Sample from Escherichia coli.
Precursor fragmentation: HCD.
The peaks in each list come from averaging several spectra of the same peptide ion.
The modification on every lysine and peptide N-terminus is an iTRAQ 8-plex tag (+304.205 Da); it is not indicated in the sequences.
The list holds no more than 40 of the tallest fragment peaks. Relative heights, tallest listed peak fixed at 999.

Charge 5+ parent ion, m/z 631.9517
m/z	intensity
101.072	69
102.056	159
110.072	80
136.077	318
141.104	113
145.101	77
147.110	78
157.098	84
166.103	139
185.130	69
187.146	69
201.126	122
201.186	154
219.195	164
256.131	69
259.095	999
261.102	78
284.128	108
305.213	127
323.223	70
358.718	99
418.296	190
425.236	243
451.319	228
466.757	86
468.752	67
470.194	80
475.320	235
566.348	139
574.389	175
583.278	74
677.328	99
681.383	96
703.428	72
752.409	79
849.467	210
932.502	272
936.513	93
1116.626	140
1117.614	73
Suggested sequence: LGVENDIALLNYLSSVTLSPADKD
Probability: 0.90
Chemical formula: C126[13C]14H231N33[15N]2O46
Explained intensity: 45%
From protein: Transcriptional regulatory protein RcsB (rcsB, P0DMC7)
Position in protein: 193-216
Residues whose order the peaks leave open: N5-D6, I7-A8, L9-L18, A21-D22, K23-D24
Peaks accounted for: 102.06 immonium E, 136.08 immonium Y, 256.13 int(SPA), 284.13 int(PAD), 305.21 whole tag, 418.30 b1, 425.24 y5++, 468.75 y6++, 475.32 b2, 566.35 y2, 574.39 b3, 703.43 b4, 752.41 y4, 849.47 y5, 932.50 b6, 1116.63 b8, 1117.61 b8 iso1